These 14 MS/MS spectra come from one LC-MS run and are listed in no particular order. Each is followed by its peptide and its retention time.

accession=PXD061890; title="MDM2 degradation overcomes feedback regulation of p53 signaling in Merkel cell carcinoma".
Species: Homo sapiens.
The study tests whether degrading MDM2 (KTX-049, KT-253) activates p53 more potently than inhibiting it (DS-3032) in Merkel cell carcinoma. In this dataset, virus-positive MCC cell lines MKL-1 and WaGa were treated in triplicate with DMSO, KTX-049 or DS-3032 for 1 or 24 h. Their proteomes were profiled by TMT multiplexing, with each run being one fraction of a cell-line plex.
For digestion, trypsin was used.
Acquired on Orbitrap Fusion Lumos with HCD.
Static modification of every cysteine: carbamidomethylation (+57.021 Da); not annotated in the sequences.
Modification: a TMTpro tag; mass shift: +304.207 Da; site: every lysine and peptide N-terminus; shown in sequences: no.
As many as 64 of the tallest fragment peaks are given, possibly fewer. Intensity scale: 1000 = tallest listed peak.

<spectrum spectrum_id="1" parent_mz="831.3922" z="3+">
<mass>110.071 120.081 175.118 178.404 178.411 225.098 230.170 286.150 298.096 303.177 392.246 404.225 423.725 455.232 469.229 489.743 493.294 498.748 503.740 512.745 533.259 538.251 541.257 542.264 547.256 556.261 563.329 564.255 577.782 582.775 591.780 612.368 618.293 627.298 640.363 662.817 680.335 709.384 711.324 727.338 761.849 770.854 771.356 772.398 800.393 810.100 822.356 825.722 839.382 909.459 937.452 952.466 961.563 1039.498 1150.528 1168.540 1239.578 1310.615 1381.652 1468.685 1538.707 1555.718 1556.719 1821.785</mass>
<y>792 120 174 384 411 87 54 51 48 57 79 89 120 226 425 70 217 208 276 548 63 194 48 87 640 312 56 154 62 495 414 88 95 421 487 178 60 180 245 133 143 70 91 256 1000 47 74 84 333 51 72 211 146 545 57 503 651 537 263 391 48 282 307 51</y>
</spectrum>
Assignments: y1 (175.118), y2 (303.177), y3 (404.225), y4 (564.255), y5 (711.324), y6 (839.382), y7 (952.466), y8 (1039.498), y9 (1168.540), y10 (1239.578), y11 (1310.615), y12 (1381.652), y13 (1468.685), y14 (1555.718), b1 (392.246), b2 (493.294), b3 (640.363), b4 (800.393), b5 (937.452), b5^2+ (469.229), b6^2+ (512.745), b7^2+ (556.261), b8^2+ (591.780), b9^2+ (627.298), b10^2+ (662.817), b11^2+ (727.338), b12^2+ (770.854), y2-NH3 (286.150), y6-NH3 (822.356), y9-H2O (1150.528), b6-H2O^2+ (503.740), b7-H2O^2+ (547.256), b8-H2O^2+ (582.775), b9-H2O^2+ (618.293), b12-H2O^2+ (761.849), a3 (612.368), a4 (772.398), a5 (909.459), precursor-NH3^3+ (825.722), HS internal (225.098), CH internal (298.096), Imm-H (110.071), Imm-F (120.081), b12^2+ 13C (771.356), y14 13C (1556.719)
Top candidate: STFCHSSAAAESIQFCTQR (confidence 99%)
Eluted at 19.4 min

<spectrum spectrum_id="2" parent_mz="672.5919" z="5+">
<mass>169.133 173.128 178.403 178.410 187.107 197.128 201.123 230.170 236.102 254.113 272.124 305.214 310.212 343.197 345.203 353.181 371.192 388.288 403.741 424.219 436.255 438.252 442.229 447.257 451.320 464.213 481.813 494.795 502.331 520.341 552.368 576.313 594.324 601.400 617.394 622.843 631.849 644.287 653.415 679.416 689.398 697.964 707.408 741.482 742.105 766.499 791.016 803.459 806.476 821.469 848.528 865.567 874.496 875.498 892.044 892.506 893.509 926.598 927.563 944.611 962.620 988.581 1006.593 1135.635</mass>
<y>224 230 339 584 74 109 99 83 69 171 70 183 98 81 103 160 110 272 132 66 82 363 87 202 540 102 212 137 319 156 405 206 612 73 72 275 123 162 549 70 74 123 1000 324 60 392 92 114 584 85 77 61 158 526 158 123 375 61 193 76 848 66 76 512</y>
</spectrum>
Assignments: y1 (451.320), y2 (552.368), y3 (653.415), y4 (766.499), y5 (865.567), y6 (962.620), y6^2+ (481.813), y7^2+ (697.964), y8^2+ (741.482), y9^2+ (791.016), y10^2+ (848.528), y11^2+ (892.044), y12^2+ (927.563), y16^3+ (742.105), b1 (436.255), b3 (594.324), b4 (707.408), b5 (806.476), b6 (893.509), b7 (1006.593), b8 (1135.635), y6-H2O (944.611), b3-H2O (576.313), b4-H2O (689.398), b6-H2O (875.498), b7-H2O (988.581), a4 (679.416), PV-CO internal (169.133), SL-CO internal (173.128), VS internal (187.107), PV internal (197.128), SL internal (201.123), PSS-H2O internal (254.113), PSS internal (272.124), PVL internal (310.212), PSSV internal (371.192), PSSVA internal (442.229), SK-H2O internal (502.331), SK internal (520.341), SKP internal (617.394), tag ion (305.214)
Top candidate: MGTLVSLEPSSVASDVSKPVLTTK (confidence 99%)
Eluted at 78.3 min

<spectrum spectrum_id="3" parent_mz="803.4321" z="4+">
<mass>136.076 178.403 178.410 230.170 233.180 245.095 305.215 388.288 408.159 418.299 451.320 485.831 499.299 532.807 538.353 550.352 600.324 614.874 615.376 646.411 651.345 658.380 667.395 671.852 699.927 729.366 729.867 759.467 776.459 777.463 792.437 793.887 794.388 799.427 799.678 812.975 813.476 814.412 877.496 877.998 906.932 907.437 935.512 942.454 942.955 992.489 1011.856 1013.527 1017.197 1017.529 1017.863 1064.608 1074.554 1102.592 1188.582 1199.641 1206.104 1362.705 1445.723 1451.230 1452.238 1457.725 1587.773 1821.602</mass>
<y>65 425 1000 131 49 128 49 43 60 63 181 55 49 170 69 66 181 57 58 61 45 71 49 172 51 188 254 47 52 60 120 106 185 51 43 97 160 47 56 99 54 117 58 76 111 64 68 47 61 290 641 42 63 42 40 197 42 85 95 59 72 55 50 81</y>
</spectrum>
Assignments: y1 (451.320), y3^2+ (485.831), y4^2+ (550.352), y5^2+ (614.874), y7^2+ (699.927), y9^2+ (812.975), y10^2+ (877.496), b1 (418.299), b3 (646.411), b6 (1064.608), b6^2+ (532.807), b8^2+ (671.852), b9 (1457.725), b9^2+ (729.366), b10^2+ (793.887), b12^2+ (906.932), b13^2+ (942.454), Imm-Y (136.076), tag ion (305.215), y5^2+ 13C (615.376), b9^2+ 13C (729.867), b10^2+ 13C (794.388), y9^2+ 13C (813.476), y10^2+ 13C (877.998), b13^2+ 13C (942.955)
Top candidate: LLDRFDYDDEPEAVEESKK (confidence 98%)
Eluted at 45.9 min

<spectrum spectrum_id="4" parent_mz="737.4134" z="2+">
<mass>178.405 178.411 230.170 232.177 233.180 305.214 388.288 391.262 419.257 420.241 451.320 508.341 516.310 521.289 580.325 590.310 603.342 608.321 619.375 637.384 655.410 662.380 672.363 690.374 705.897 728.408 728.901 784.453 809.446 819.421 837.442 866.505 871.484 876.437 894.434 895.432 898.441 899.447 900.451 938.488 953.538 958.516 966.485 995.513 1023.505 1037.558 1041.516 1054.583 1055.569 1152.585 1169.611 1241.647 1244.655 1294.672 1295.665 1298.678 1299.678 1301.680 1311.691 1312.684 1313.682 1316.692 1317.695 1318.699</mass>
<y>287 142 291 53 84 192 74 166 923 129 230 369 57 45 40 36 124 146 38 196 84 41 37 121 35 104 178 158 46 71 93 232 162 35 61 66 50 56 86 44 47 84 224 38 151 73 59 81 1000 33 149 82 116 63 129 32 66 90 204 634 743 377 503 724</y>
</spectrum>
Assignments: y1 (451.320), y2 (508.341), y3 (637.384), y4 (784.453), y5 (871.484), y6 (958.516), y7 (1055.569), b1 (419.257), b2 (516.310), b3 (603.342), b4 (690.374), b5 (837.442), b6 (966.485), b7 (1023.505), y3-H2O (619.375), y7-H2O (1037.558), b4-H2O (672.363), a1 (391.262), a4 (662.380), a5 (809.446), a6 (938.488), a7 (995.513), precursor-H2O^2+ (728.408), precursor-NH3^2+ (728.901), tag ion (305.214)
Top candidate: NPSSFEGK (confidence 99%)
Eluted at 11.9 min

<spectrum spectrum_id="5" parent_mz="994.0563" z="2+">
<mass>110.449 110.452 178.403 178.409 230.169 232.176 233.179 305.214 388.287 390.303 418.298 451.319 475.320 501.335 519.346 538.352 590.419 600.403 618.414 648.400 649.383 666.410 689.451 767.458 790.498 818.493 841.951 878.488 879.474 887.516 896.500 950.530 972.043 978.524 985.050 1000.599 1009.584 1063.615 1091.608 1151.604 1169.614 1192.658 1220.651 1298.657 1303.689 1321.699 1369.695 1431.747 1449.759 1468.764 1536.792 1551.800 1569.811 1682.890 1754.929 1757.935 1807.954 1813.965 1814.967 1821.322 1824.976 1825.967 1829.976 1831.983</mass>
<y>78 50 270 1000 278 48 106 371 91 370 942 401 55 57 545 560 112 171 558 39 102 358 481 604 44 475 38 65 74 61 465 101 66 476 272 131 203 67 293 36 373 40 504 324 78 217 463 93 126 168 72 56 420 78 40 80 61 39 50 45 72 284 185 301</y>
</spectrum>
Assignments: y1 (451.319), y2 (538.352), y3 (666.410), y4 (767.458), y5 (896.500), y6 (1009.584), y7 (1169.614), y8 (1298.657), y9 (1369.695), y10 (1468.764), y11 (1569.811), b1 (418.298), b2 (519.346), b3 (618.414), b4 (689.451), b5 (818.493), b6 (978.524), b7 (1091.608), b8 (1220.651), b9 (1321.699), b10 (1449.759), b11 (1536.792), y3-H2O (648.400), y3-NH3 (649.383), y5-H2O (878.488), y5-NH3 (879.474), y7-H2O (1151.604), y11-H2O (1551.800), b2-H2O (501.335), b3-H2O (600.403), b9-H2O (1303.689), b10-H2O (1431.747), a1 (390.303), a3 (590.419), a5 (790.498), a6 (950.530), a7 (1063.615), a8 (1192.658), precursor-H2O^2+ (985.050), tag ion (305.214)
Top candidate: ITVAECIETQSK (confidence 99%)
Eluted at 35.8 min

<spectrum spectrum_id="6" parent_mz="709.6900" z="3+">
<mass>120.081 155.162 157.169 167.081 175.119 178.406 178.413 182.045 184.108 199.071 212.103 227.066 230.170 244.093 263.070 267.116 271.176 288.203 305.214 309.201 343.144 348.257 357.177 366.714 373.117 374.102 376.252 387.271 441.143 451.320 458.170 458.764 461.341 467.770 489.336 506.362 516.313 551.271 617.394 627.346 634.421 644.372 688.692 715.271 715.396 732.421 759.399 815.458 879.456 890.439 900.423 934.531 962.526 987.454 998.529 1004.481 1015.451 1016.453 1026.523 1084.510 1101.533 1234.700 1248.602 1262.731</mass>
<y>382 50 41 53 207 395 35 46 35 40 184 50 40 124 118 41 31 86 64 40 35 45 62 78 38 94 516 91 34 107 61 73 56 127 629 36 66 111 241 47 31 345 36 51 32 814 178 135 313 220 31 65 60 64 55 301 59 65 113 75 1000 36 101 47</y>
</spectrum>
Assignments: y1 (175.119), y2 (288.203), y3 (387.271), y4 (516.313), y5 (644.372), y6 (759.399), y7 (890.439), y8 (1004.481), y9 (1101.533), y9^2+ (551.271), y10 (1248.602), b1 (376.252), b2 (489.336), b3 (617.394), b4 (732.421), b5 (879.456), b6 (1026.523), y2-NH3 (271.176), y5-NH3 (627.346), y8-NH3 (987.454), y9-NH3 (1084.510), b4-NH3 (715.396), b5-CH4SO (815.458), b6-CH4SO (962.526), a1 (348.257), a2 (461.341), a6 (998.529), PN-CO internal (184.108), PN internal (212.103), QD internal (244.093), DM(+15.99) internal (263.070), PNM internal (343.144), IQD internal (357.177), PNMD internal (458.170), PNMDQE internal (715.271), Imm-F (120.081), tag ion (305.214)
Top candidate: AIQDM(+15.99)FPNMDQEVIR (confidence 99%)
Eluted at 46.2 min

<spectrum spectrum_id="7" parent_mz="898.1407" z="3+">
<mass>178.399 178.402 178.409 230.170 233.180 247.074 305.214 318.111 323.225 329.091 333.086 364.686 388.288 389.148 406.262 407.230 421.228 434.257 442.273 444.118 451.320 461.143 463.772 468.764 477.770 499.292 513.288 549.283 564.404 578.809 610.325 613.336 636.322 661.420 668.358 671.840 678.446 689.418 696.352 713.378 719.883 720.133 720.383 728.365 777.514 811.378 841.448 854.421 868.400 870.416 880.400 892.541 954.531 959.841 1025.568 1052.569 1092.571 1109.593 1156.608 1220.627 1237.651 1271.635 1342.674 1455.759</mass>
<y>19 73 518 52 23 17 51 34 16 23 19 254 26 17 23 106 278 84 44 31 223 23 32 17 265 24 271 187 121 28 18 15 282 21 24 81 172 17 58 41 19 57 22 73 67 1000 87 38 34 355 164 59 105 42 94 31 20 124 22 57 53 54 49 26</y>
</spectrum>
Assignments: y1 (451.320), y2 (564.404), y3 (678.446), y4 (777.514), y5 (892.541), y6 (1052.569), y7 (1109.593), y8 (1237.651), b1 (442.273), b2 (499.292), b3 (613.336), b4 (728.365), b4^2+ (364.686), b5 (841.448), b5^2+ (421.228), b6 (954.531), b6^2+ (477.770), b7 (1025.568), b7^2+ (513.288), b8 (1156.608), b8^2+ (578.809), b9 (1271.635), b9^2+ (636.322), b10 (1342.674), b10^2+ (671.840), b11 (1455.759), y3-NH3 (661.420), y7-NH3 (1092.571), y8-NH3 (1220.627), y8-H2O^2+ (610.325), b6-H2O^2+ (468.764), MD internal (247.074), AMD internal (318.111), GCD internal (333.086), AMDA internal (389.148), QGCD internal (461.143), tag ion (305.214)
Top candidate: HGNDLLAMDAIQGCDVNLK (confidence 99%)
Eluted at 54.3 min

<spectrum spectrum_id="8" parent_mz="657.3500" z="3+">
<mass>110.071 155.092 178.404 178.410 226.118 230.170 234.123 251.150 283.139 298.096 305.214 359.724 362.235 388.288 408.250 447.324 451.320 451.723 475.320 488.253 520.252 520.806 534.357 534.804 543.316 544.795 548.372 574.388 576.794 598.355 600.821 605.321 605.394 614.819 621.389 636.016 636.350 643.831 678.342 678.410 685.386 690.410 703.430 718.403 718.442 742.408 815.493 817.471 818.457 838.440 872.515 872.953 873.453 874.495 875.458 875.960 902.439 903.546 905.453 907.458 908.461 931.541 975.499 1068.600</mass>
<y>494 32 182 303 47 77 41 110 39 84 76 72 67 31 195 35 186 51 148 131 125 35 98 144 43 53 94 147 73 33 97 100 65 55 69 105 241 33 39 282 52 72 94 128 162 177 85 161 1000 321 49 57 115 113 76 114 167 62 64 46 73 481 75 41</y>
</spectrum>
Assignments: y1 (451.320), y2 (598.355), y3 (685.386), y4 (742.408), y5 (902.439), y5^2+ (451.723), y6^2+ (520.252), y7^2+ (576.794), b1 (362.235), b2 (475.320), b3 (574.388), b4 (703.430), b5 (818.457), b6 (931.541), b7 (1068.600), b7^2+ (534.804), b8^2+ (614.819), y2-CH4SO (534.357), y3-CH4SO (621.389), y4-CH4SO (678.410), y5-CH4SO (838.440), y6-CH4SO (975.499), y6-CH4SO^2+ (488.253), y7-CH4SO^2+ (544.795), a2 (447.324), a6 (903.546), precursor-CH4SO^3+ (636.016), IH internal (251.150), HC internal (298.096), Imm-H (110.071), tag ion (305.214)
Top candidate: GIVEDIHCGSM(+15.99)K (confidence 99%)
Eluted at 16.7 min

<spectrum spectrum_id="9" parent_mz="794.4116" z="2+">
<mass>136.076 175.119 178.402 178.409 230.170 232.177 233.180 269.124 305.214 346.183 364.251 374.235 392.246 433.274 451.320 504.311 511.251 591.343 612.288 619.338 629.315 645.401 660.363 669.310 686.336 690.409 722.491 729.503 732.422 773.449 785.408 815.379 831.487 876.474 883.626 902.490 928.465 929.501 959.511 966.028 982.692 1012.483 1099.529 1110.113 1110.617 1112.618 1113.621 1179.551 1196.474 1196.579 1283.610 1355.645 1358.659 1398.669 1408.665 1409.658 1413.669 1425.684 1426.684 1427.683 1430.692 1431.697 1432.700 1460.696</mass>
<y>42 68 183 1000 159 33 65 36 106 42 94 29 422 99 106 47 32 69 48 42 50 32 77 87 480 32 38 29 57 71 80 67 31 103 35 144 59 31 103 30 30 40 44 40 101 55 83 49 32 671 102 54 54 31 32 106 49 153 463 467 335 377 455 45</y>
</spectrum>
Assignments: y1 (175.119), y4 (346.183), y6 (629.315), y7 (686.336), y8 (815.379), y9 (928.465), y11 (1099.529), y12 (1196.579), b1 (392.246), b4 (660.363), b5 (773.449), b6 (902.490), b7 (959.511), y6-NH3 (612.288), y7-NH3 (669.310), y12-NH3 (1179.551), a1 (364.251), precursor-H2O^2+ (785.408), PGN internal (269.124), PGNLE internal (511.251), tag ion (305.214)
Top candidate: SPGNLEGPWGGGR (confidence 99%)
Eluted at 22.6 min

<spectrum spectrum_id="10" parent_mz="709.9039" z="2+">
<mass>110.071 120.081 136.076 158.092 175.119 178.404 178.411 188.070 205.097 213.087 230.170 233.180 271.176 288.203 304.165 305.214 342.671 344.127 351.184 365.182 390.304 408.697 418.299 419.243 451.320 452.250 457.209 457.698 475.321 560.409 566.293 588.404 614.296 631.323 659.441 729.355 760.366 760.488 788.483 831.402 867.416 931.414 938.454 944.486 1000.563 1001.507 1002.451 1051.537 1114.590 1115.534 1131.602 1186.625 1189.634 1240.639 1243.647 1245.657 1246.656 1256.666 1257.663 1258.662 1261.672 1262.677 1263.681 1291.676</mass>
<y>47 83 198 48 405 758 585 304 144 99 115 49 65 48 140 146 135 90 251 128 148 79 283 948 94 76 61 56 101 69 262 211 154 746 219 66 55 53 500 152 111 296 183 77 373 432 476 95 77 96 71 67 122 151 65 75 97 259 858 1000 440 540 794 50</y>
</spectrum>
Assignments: y1 (175.119), y2 (288.203), y3 (419.243), y5 (631.323), y6 (760.366), y7 (831.402), y8 (944.486), y9 (1001.507), b1 (418.299), b2 (475.321), b3 (588.404), b4 (659.441), b5 (788.483), b7 (1000.563), b8 (1131.602), y1-NH3 (158.092), y2-NH3 (271.176), y5-NH3 (614.296), a1 (390.304), a3 (560.409), a5 (760.488), PDM internal (344.127), PDML internal (457.209), tag ion (305.214)
Top candidate: LGLAEPDMLR (confidence 99%)
Eluted at 47.3 min

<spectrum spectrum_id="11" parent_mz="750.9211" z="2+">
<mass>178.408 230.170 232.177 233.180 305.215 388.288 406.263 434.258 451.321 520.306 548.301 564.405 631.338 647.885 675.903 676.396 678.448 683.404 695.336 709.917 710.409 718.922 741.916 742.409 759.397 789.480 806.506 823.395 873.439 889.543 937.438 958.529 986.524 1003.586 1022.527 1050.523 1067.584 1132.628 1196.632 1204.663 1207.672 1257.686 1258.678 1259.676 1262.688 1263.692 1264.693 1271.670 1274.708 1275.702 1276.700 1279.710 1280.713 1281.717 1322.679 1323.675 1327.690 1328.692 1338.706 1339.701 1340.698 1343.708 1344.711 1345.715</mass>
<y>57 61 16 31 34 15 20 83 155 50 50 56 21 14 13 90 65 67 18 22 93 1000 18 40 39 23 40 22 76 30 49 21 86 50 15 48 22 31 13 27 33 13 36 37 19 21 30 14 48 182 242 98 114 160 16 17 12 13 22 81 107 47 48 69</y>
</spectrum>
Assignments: y1 (451.321), y2 (564.405), y3 (678.448), y4 (806.506), y6 (1067.584), b1 (434.258), b2 (548.301), b3 (695.336), b4 (823.395), b5 (937.438), b6 (1050.523), y4-NH3 (789.480), y5-CH4SO (889.543), y6-CH4SO (1003.586), b3-CH4SO (631.338), b4-CH4SO (759.397), b5-CH4SO (873.439), b6-CH4SO (986.524), a1 (406.263), a2 (520.306), a6 (1022.527), precursor-CH4SO^2+ (718.922), precursor-H2O^2+ (741.916), precursor-NH3^2+ (742.409), tag ion (305.215)
Top candidate: ENM(+15.99)QNIK (confidence 99%)
Eluted at 8.4 min

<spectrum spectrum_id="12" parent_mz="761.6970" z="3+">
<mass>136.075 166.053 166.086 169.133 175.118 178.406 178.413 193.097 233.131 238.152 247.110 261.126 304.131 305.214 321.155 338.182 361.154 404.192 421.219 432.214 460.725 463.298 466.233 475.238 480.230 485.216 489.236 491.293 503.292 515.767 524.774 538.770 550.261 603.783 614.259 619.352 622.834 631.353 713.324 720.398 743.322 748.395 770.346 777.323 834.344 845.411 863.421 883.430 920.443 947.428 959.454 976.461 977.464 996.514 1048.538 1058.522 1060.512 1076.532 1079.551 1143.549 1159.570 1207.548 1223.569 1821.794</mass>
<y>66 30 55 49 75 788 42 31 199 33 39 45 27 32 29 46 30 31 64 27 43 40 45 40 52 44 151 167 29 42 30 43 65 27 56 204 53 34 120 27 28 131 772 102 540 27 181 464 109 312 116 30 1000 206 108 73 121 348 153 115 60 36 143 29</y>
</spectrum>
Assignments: y1 (175.118), y2 (338.182), y3 (485.216), y4 (614.259), y5 (777.323), y6 (834.344), y7 (947.428), y8 (1060.512), y9 (1207.548), b1 (491.293), b2 (619.352), b3 (748.395), b4 (863.421), b5 (920.443), b6 (977.464), b7 (1076.532), b8 (1223.569), y2-NH3 (321.155), y3-CH4SO (421.219), y4-CH4SO (550.261), y5-CH4SO (713.324), y6-CH4SO (770.346), y7-CH4SO (883.430), y8-CH4SO (996.514), y9-CH4SO (1143.549), b4-H2O (845.411), b6-H2O (959.454), b7-H2O (1058.522), b8-CH4SO (1159.570), a1 (463.298), a3 (720.398), a7 (1048.538), M(+15.99)I-CO internal (233.131), VM(+15.99) internal (247.110), M(+15.99)I internal (261.126), GVM(+15.99) internal (304.131), GGVM(+15.99) internal (361.154), Imm-Y (136.075), tag ion (305.214)
Top candidate: WQEDGGVM(+15.99)IIGYEM(+15.99)YR (confidence 99%)
Eluted at 46.8 min

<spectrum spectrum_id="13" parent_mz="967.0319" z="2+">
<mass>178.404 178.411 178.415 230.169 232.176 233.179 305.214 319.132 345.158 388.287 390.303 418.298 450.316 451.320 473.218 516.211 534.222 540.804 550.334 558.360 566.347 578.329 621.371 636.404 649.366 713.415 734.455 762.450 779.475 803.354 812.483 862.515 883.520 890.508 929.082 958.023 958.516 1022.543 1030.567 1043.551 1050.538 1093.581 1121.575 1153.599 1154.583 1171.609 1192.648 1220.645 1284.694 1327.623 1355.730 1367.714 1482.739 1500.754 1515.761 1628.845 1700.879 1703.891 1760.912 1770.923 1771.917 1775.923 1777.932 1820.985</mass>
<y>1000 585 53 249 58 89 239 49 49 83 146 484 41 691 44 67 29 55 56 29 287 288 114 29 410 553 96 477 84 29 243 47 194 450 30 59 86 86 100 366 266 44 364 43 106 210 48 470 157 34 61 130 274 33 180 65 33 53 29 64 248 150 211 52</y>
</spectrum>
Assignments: y1 (451.320), y2 (566.347), y3 (713.415), y4 (812.483), y5 (883.520), y6 (1043.551), y7 (1171.609), y8 (1284.694), y9 (1355.730), y10 (1515.761), b1 (418.298), b2 (578.329), b3 (649.366), b4 (762.450), b5 (890.508), b6 (1050.538), b7 (1121.575), b8 (1220.645), b9 (1367.714), b10 (1482.739), y7-H2O (1153.599), y7-NH3 (1154.583), a1 (390.303), a2 (550.334), a3 (621.371), a4 (734.455), a5 (862.515), a6 (1022.543), a7 (1093.581), a8 (1192.648), precursor-H2O^2+ (958.023), precursor-NH3^2+ (958.516), CAL internal (345.158), CALQ internal (473.218), tag ion (305.214)
Top candidate: LCALQCAVFDK (confidence 99%)
Eluted at 64.2 min

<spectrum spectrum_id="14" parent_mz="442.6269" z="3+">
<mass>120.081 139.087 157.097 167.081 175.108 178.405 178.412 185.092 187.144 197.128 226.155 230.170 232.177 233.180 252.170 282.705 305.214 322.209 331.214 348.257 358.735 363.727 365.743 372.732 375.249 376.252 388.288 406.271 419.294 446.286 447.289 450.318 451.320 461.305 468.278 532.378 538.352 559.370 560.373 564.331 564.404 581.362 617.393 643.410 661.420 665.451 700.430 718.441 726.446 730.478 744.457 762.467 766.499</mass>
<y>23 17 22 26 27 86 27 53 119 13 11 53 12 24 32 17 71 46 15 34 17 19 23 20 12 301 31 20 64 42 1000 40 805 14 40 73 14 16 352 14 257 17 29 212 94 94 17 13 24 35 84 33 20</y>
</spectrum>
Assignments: y1 (451.320), y2 (564.404), y2^2+ (282.705), y3 (665.451), y4 (766.499), b1 (376.252), b2 (447.289), b3 (560.373), b4 (661.420), b5 (762.467), b4-H2O (643.410), b5-H2O (744.457), a1 (348.257), a2 (419.294), a3 (532.378), tag ion (305.214)
Top candidate: AAITTLK (confidence 98%)
Eluted at 27.2 min